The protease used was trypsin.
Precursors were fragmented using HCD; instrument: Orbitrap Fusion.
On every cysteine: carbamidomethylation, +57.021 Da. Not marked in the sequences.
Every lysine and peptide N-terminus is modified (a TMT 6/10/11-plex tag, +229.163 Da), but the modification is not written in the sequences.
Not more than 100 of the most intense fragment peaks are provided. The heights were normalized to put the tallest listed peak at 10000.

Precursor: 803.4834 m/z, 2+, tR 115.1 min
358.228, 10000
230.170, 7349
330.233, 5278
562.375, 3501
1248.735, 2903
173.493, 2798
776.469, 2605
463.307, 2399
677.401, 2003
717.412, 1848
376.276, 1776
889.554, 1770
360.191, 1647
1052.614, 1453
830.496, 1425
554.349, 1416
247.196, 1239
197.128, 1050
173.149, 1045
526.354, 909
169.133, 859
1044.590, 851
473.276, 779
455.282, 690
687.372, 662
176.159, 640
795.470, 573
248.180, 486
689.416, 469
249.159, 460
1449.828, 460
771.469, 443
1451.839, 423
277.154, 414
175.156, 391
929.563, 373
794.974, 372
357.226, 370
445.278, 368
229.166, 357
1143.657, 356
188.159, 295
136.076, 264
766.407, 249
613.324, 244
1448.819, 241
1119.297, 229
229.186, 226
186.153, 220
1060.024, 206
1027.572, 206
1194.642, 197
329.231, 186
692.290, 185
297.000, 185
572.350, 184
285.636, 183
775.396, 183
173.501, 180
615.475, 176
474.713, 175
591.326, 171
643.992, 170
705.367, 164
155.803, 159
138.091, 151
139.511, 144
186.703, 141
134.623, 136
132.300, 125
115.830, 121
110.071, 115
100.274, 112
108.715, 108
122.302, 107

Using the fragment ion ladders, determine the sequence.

The precursor appears at m/z 803.4834 with charge 2+; its neutral mass is 1604.952 Da.

From a start of water plus a proton (19.018), the y ions read from the C-terminal end:
y1 376.276: +357.258 = K(+229.16)
y2 463.307: +87.031 = S
y3 562.375: +99.068 = V
y4 677.401: +115.026 = D
y5 776.469: +99.068 = V
y6 889.554: +113.085 = L/I
y7 1052.614: +163.060 = Y
y9 1248.735: +196.121 = a gap that fits P + V (order open)
Delta (MH+ - last y): 357.22 = Q with the terminal +229.16

b-ion ladder, read starting at the N-terminus, from a single proton (1.007):
b1 358.228: +357.221 = Q with the terminal +229.16
b2 455.282: +97.054 = P
b3 554.349: +99.067 = V
b4 717.412: +163.063 = Y
b5 830.496: +113.084 = L/I
b6 929.563: +99.067 = V
b7 1044.590: +115.027 = D
b8 1143.657: +99.067 = V
From the final b ion to the full peptide (MH+, water subtracted): 444.29 = a gap that fits K(+229.16) + S (order open)

For the matched peptide, QPVYIVDVSK, the calculated mass is 1604.954 Da. The mass differences alone cannot distinguish L from I.

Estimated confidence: 0.99
Peak identities: 358.228 is b1, 230.170 is tag ion, 330.233 is a1, 562.375 is y3, 1248.735 is y9, 776.469 is y5, 463.307 is y2, 677.401 is y4, 717.412 is b4, 376.276 is y1, 889.554 is y6, 360.191 is int(PVY), 1052.614 is y7, 830.496 is b5, 554.349 is b3, 197.128 is int(PV), 526.354 is a3, 169.133 is int(PV-CO), 1044.590 is b7, 473.276 is int(PVYI), 455.282 is b2, 687.372 is int(PVYIVD), 795.470 is precursor-NH3++ isotope, 689.416 is a4, 249.159 is int(YI-CO), 277.154 is int(YI), 929.563 is b6, 794.974 is precursor-NH3++, 445.278 is y6++, 1143.657 is b8, 136.076 is imm Y, 1027.572 is b7-NH3